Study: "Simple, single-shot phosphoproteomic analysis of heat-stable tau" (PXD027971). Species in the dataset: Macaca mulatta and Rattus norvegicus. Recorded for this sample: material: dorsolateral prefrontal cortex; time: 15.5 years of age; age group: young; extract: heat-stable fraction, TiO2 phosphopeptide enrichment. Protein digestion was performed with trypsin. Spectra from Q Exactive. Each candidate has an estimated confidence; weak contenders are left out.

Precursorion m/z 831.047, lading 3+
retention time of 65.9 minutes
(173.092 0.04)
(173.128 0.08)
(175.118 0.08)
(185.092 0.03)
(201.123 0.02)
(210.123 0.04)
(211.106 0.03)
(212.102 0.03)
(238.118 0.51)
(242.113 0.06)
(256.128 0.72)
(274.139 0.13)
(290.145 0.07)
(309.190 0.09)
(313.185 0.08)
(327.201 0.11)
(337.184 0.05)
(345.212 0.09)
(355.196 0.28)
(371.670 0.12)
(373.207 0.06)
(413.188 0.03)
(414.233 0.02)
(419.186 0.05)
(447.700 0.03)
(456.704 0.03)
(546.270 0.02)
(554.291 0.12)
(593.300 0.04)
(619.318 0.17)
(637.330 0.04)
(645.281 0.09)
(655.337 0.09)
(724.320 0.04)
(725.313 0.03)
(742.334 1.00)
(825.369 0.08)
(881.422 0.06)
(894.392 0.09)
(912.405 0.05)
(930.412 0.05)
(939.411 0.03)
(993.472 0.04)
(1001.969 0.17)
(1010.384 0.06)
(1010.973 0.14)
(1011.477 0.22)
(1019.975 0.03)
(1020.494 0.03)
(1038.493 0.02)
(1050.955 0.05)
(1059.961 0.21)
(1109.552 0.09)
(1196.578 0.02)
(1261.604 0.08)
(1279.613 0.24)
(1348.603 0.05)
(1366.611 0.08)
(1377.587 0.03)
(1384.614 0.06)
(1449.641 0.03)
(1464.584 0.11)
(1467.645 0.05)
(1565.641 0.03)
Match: ATTVPGSPSKTPEEVST(+79.97)PPEEDR (prob. 95%)
Cleavages seen: 12 of 22
Residues the ladder does not order: A1-T2, P5-S7, P8-K10, P12-V15, S16-T17, P19-E20
Fragment ions: {"b2": 173.092, "int TV-CO": 173.128, "y1": 175.118, "int SP": 185.092, "int TV": 201.123, "int PGS": 242.113, "b3-H2O": 256.128, "b3": 274.139, "y2": 290.145, "int KTP-H2O": 309.190, "int PSK": 313.185, "int KTP": 327.201, "a4": 345.212, "b4-H2O": 355.196, "y6(2+)": 371.670, "b4": 373.207, "y7-H3PO4(2+)": 413.188, "int PSKT": 414.233, "y3": 419.186, "y8-H3PO4(2+)": 456.704, "b12-NH3(2+)": 554.291, "y5": 645.281, "y6-H2O": 724.320, "y6-NH3": 725.313, "y6": 742.334, "prec-NH3(3+)": 825.369, "y8-H3PO4": 912.405, "y16-H2O(2+)": 930.412, "y16(2+)": 939.411, "y8": 1010.384, "y19-H3PO4(2+)": 1010.973, "y9-H3PO4": 1011.477, "y19-H2O(2+)": 1050.955, "y19(2+)": 1059.961, "y12-H3PO4": 1366.611, "y12": 1464.584, "y13-H3PO4": 1467.645, "y13": 1565.641}